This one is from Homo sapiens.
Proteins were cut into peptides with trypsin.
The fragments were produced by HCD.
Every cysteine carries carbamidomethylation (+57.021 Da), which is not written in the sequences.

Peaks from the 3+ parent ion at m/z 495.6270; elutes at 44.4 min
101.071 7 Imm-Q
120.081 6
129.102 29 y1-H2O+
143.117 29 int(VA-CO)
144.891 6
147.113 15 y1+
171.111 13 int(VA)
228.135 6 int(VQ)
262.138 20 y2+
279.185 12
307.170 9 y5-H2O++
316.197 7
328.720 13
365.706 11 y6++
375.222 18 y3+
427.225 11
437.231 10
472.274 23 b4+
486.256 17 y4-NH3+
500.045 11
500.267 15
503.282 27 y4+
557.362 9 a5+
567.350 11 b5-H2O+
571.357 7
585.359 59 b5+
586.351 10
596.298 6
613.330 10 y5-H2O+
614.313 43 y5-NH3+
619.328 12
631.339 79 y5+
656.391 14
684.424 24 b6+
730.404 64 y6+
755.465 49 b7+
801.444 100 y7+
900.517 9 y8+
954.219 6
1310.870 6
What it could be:
  LKETLVAVQQLDK (0.99)
Monoisotopic mass: 1483.8610 Da
Precursor mass error: -1.2 ppm
Protein match: Nesprin-1 (SYNE1, Q8NF91)
Order taken from the database: L1-T4